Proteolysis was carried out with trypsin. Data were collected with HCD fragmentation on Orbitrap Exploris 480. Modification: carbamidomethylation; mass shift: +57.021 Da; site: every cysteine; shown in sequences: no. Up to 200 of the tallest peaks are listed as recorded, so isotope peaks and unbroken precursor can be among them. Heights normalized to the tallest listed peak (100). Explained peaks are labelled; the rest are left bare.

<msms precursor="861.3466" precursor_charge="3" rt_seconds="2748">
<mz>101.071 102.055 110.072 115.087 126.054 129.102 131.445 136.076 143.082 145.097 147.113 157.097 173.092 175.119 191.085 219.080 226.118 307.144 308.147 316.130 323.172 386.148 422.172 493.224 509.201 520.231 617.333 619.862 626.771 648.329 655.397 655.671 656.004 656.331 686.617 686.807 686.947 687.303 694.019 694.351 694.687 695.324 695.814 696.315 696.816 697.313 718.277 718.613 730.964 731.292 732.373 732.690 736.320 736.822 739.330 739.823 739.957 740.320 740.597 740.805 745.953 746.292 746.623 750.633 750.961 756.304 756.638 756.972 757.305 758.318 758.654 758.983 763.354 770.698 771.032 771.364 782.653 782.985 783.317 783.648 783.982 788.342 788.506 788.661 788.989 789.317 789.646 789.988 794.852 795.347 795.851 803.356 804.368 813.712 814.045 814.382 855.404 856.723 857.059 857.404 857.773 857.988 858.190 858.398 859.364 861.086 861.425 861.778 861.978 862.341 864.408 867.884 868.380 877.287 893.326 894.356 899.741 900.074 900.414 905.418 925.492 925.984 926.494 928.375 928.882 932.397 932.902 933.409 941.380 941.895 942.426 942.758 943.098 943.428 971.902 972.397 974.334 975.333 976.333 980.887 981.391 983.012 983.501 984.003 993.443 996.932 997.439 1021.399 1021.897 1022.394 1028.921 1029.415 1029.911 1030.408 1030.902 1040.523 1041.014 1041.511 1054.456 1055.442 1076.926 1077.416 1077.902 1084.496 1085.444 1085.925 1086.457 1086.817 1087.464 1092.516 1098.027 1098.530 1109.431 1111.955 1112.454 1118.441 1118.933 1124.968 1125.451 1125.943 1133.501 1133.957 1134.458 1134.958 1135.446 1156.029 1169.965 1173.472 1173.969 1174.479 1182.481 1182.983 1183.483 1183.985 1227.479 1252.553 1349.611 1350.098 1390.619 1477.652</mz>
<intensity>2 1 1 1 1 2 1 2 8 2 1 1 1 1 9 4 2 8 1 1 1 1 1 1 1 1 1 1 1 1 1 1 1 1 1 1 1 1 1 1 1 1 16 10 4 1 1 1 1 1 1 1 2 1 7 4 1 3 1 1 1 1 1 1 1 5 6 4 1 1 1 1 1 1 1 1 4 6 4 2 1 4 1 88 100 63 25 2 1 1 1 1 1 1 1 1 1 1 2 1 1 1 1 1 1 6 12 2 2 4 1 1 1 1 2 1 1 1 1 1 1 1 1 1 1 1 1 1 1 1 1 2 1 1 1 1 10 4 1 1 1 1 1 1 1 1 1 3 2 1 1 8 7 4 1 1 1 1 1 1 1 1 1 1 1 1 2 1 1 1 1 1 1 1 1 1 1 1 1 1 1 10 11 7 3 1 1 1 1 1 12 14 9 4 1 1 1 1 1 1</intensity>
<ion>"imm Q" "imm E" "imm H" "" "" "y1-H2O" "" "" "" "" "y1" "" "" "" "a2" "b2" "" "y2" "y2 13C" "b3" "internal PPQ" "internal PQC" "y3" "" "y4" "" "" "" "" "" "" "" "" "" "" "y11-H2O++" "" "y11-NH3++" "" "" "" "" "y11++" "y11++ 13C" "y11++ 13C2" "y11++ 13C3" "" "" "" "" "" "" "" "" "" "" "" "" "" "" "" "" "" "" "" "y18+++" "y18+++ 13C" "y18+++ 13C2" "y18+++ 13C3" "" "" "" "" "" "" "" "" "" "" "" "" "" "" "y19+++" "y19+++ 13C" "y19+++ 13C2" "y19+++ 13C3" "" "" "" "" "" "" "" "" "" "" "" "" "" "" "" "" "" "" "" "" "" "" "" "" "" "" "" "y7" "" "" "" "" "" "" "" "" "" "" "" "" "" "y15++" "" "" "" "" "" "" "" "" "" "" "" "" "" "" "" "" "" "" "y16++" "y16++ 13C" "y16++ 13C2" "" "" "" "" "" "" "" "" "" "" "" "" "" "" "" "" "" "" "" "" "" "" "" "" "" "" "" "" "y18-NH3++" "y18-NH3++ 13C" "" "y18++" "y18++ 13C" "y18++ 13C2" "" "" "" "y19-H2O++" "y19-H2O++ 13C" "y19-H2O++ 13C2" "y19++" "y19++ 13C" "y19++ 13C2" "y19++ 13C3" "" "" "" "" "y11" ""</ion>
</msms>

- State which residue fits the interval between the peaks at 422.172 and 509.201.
  Gap 87.029: serine (S), residue mass 87.032.

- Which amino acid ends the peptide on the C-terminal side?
  Lysine, i.e. K.

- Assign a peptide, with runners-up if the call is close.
  * SMPPQCSCEDIRLN[Deamidated]SCHSDCK | 90%